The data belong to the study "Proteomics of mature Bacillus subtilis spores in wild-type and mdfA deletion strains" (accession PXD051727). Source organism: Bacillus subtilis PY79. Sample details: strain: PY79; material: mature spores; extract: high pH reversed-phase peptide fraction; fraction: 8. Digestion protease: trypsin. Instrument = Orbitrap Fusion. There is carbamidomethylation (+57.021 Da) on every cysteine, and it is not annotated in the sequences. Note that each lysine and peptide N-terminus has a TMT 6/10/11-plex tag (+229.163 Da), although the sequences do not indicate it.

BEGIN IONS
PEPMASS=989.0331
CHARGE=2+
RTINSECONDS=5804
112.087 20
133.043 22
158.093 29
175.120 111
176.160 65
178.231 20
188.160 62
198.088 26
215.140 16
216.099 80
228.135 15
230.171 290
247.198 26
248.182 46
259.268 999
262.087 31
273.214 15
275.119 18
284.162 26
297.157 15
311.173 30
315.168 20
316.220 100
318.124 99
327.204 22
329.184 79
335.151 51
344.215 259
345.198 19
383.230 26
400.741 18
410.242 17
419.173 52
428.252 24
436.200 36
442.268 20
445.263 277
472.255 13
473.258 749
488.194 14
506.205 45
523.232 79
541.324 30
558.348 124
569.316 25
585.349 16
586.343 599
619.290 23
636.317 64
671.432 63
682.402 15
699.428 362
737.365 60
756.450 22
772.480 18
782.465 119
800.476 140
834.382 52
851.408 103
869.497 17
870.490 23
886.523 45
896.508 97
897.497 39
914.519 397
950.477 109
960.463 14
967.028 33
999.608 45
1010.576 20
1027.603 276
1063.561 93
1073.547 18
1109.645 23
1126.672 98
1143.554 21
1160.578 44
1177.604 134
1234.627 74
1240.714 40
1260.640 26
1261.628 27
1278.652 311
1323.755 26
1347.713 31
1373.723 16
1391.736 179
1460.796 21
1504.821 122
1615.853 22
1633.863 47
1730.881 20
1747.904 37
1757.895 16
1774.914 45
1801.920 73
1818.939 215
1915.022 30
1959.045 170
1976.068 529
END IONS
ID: NELITNLVNTLSTCR [near certain, 99%]
Mods: only the fixed ones | Monoisotopic mass: 1976.0564 Da | Matched intensity: 70% | Backbone bonds with an ion: 14 of 14 | Organism: Bacillus subtilis | Measured neutral mass: 1976.052 Da | Order not shown by the fragments: none
Marked peaks: y1 (175.12), y2 (335.15), y3 (436.20), y4 (523.23), y5 (636.32), y6 (737.37), y7 (851.41), y8 (950.48), y9 (1063.56), y10 (1177.60), y11 (1278.65), y12 (1391.74), y13 (1504.82), y14 (1633.86), b1 (344.22), b2 (473.26), b3 (586.34), b4 (699.43), b5 (800.48), b6 (914.52), b7 (1027.60), b8 (1126.67), b9 (1240.71), y1-NH3 (158.09), y2-NH3 (318.12), y3-NH3 (419.17), y4-NH3 (506.21), y5-NH3 (619.29), y7-NH3 (834.38), y10-NH3 (1160.58), y11-H2O (1260.64), y11-NH3 (1261.63), y12-H2O (1373.72), y14-H2O (1615.85), b3-NH3 (569.32), b4-NH3 (682.40), b5-H2O (782.47), b6-H2O (896.51), b6-NH3 (897.50), b7-NH3 (1010.58), b8-NH3 (1109.65), b10-H2O (1323.76), a1 (316.22), a2 (445.26), a3 (558.35), a4 (671.43), a5 (772.48), a6 (886.52), a7 (999.61), int TN-H2O (198.09), int IT (215.14), int TN (216.10), int NL (228.14), int TC (262.09), int VNT-H2O (297.16), int ITN-H2O (311.17), int VNT (315.17), int NLV (327.20), int ITN (329.18), int TNLV (428.25), int LITN (442.27), Imm-R-NH3 (112.09), Imm-C(cam) (133.04), whole tag (230.17)